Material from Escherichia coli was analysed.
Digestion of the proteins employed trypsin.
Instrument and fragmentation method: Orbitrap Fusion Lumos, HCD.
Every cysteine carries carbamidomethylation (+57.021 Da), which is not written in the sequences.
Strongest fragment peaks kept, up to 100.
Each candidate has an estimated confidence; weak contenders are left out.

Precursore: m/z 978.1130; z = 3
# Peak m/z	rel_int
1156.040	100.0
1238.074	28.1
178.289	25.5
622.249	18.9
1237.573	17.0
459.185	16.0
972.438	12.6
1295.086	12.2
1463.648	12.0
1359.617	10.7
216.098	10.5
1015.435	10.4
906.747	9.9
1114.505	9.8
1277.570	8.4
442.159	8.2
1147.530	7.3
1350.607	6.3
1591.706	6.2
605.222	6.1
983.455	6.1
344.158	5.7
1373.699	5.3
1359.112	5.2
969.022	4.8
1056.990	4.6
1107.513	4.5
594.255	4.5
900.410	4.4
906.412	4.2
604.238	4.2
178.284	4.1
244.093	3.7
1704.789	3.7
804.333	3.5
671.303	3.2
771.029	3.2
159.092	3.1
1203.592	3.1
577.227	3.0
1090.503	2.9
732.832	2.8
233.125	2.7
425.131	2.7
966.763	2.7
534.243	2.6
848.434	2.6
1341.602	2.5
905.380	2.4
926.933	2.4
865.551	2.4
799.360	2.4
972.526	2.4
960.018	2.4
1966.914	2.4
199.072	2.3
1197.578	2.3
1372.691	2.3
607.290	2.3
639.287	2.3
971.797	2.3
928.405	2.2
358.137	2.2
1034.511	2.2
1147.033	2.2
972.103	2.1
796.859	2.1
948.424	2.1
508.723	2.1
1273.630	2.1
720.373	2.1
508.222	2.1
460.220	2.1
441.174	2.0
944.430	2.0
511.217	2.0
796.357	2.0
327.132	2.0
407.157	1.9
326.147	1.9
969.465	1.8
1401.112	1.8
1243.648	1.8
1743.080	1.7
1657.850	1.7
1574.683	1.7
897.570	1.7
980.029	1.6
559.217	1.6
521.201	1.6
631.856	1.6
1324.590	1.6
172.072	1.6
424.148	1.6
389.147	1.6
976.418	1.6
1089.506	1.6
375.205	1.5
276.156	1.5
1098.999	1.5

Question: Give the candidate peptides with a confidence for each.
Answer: TNQDYPTFNFLQWYVSEQHEEEK [almost certain]

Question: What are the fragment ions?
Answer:
1156.040 → y18^2
1238.074 → y19^2 M+1
622.249 → b5
1237.573 → y19^2
459.185 → b4
972.438 → parent-17^3
1295.086 → y20^2
1463.648 → y11
1359.617 → y21^2 M+1
216.098 → b2
1015.435 → y8
906.747 → y21^3 M+1
1114.505 → y9
1277.570 → y10
442.159 → b4-17
1147.530 → y18-17^2
1350.607 → y21-17^2
1591.706 → y12
605.222 → b5-17
983.455 → y15^2
344.158 → b3
1359.112 → y21^2
1056.990 → y16^2
1107.513 → y17^2
594.255 → a5
906.412 → y21^3
604.238 → b5-18
244.093 → int. QD
1704.789 → y13
671.303 → y5
159.092 → imm(W)
534.243 → y4
799.360 → y6
199.072 → b2-17
607.290 → int. PTFNF
639.287 → y10^2
928.405 → y7
358.137 → int. NQD
1147.033 → y18-18^2
972.103 → parent-18^3
796.859 → y12^2 M+1
508.723 → y8^2 M+1
720.373 → int. PTFNFL
508.222 → y8^2
460.220 → int. PTFN
441.174 → b4-18
944.430 → y22^3
796.357 → y12^2
327.132 → b3-17
407.157 → int. QDY
326.147 → b3-18
1574.683 → y12-17
521.201 → int. NQDY
1324.590 → b11-17
375.205 → int. NFL
276.156 → y2
1098.999 → y17-17^2